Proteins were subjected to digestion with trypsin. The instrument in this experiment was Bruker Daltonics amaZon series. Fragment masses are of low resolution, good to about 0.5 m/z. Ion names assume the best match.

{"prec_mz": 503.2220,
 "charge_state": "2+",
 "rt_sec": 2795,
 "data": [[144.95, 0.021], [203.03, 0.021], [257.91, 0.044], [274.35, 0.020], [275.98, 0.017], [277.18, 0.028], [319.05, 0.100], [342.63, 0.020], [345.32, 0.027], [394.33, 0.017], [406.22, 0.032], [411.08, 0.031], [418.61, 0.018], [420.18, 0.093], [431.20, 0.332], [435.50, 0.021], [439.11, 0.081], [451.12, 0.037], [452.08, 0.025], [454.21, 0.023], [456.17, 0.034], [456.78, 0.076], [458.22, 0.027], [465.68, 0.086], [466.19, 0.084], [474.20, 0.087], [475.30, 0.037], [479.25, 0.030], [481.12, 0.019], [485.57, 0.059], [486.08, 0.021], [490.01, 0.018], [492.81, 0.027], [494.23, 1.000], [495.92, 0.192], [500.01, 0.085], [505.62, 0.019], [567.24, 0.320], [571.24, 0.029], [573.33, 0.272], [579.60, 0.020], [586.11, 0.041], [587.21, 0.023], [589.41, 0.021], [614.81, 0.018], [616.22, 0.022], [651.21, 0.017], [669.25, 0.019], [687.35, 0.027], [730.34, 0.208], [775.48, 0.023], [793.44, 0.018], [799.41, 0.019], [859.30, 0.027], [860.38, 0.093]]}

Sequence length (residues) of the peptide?
Residue count: 9.

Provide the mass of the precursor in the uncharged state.
It comes to 1004.429 Da, via (m/z − 1.00728) × 2.

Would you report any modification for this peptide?
Nope.

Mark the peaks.
precursor-H2O++ = 494.23, y7++ = 431.20, y5 = 567.24, y6 = 730.34, y3 = 319.05, y4 = 420.18, y8-H2O++ = 465.68, b4 = 439.11, b5 = 586.11, a4 = 411.08, b6 = 687.35, b8 = 859.30, b2 = 144.95, b6-H2O = 669.25

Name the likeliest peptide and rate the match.
GSMYFTGDK
Reliability: 99%

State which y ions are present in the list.
y3, y4, y5, y6 and y7.

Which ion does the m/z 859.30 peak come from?
m/z 859.30 represents b8, namely the first 8 residues (GSMYFTGD), charge 1+.

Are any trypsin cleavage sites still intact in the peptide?
Missed cleavages: none.